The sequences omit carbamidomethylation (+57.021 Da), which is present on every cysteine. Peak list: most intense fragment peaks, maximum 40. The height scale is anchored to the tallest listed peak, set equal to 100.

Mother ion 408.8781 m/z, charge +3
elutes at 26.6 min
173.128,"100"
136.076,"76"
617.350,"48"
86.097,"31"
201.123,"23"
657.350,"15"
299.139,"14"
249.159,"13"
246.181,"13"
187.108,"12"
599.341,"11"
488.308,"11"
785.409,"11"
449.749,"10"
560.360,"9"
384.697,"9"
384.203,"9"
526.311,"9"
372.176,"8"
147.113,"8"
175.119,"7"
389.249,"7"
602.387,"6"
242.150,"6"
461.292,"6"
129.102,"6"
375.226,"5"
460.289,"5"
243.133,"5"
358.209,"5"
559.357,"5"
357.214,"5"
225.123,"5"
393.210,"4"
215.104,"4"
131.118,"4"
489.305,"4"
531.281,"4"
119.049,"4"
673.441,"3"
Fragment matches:
m/z 175.119: y(1) +R
m/z 389.249: y(3) +TI
m/z 526.311: y(4) +H
m/z 657.350: y(5) +M
m/z 785.409: y(6) +Q
m/z 393.210: y(6)^2+
m/z 449.749: y(7)^2+ +I
m/z 531.281: y(8)^2+ +Y
m/z 384.203: y(6)-18^2+
m/z 384.697: y(6)-17^2+
m/z 299.139: a(2)
m/z 86.097: imm L/I
m/z 136.076: imm Y
ID: YYIQMHTIR, 99%
Modifications: none | Chemical formula: C56H85N15O14S | Theoretical neutral mass: 1223.6121 Da | Backbone bonds with an ion: 7 of 8 | From protein: Pyruvate dehydrogenase E1 component subunit alpha (PSYICH_LOCUS2013, A0A9P0CGI7) | Protein positions: 63-71 | Organism: Psylliodes chrysocephalus | Stretches of unproven order: T7-I8

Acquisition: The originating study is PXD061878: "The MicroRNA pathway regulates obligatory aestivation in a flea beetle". Species: Psylliodes chrysocephalus. Cleaved with trypsin. Precursors were fragmented using HCD; instrument: Q Exactive.